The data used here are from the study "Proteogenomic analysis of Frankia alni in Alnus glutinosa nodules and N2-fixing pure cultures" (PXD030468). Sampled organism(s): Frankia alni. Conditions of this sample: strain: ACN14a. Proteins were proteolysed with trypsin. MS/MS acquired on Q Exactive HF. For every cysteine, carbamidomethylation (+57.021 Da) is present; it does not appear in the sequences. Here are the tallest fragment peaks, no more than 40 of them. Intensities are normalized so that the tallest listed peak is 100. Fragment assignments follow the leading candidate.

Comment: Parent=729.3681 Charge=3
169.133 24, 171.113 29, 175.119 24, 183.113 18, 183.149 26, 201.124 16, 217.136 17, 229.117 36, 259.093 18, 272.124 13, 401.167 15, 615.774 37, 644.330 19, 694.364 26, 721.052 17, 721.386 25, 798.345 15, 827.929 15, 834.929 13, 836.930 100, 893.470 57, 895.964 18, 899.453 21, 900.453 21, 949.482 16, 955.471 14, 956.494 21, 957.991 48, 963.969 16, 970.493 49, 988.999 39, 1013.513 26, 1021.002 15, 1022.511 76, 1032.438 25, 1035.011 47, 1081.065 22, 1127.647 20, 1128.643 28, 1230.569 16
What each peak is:
ion	m/z
y12(2+)	694.364
y15(2+)	836.930
y16(2+)	893.470
y17(2+)	957.991
y18(2+)	1022.511
b3	272.124
b4	401.167
b18(2+)	970.493
b19(2+)	1035.011
y2-18	229.117
y15-18(2+)	827.929
y17-17(2+)	949.482
y18-18(2+)	1013.513
internal-LG	171.113
internal-LS-18	183.113
internal-LS	201.124
internal-EE	259.093
Sequences that fit:
#1 AAEELGIDLSRREPSSVEEV [highly likely]
Elemental formula: C91H152N26O36
Mass error: -1.7 ppm
Matched intensity: 55%
Bonds covered: 7 of 19
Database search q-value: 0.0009
Source protein: DNA-directed RNA polymerase subunit beta (rpoB, Q0RRT0)
Location: 1122-1141
Measured neutral mass: 2185.082 Da
Order not shown by the fragments: G6-D8, L9-E18